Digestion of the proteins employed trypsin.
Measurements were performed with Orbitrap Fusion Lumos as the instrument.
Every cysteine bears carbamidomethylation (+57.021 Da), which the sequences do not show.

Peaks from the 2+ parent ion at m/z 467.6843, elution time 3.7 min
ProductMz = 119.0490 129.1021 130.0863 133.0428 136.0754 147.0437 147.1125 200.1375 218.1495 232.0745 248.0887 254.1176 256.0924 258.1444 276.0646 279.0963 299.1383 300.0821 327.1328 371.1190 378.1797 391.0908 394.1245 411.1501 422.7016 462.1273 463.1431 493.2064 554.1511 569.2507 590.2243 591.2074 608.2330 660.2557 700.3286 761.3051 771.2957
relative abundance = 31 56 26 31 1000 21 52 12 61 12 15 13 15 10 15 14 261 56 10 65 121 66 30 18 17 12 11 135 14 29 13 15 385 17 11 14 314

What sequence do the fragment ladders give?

Precursor record: m/z 467.6843 | charge 2+ | neutral mass 933.354 Da.

Starting from water plus a proton (19.018), the y series reads from the C-terminus:
y1 147.1125: +128.0947 = K
y2 218.1495: +71.0370 = A
y3 378.1797: +160.0302 = C(+57.02)
y4 493.2064: +115.0267 = D
y5 608.2330: +115.0266 = D
y6 771.2957: +163.0627 = Y
Final y -> MH+: 163.07 = Y

The match is YYDDCAK (calculated mass 933.354 Da).

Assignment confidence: high
Marked peaks: y1 147.1125, y2 218.1495, y3 378.1797, y4 493.2064, y5 608.2330, y6 771.2957, b2 327.1328, y1-H2O 129.1021, y1-NH3 130.0863, y2-H2O 200.1375, y5-H2O 590.2243, y5-NH3 591.2074, a2 299.1383, CA internal 232.0745, DC internal 276.0646, YD internal 279.0963, DDC internal 391.0908, YDD internal 394.1245, DDCA internal 462.1273, YDDC internal 554.1511, C(cam) immonium 133.0428, Y immonium 136.0754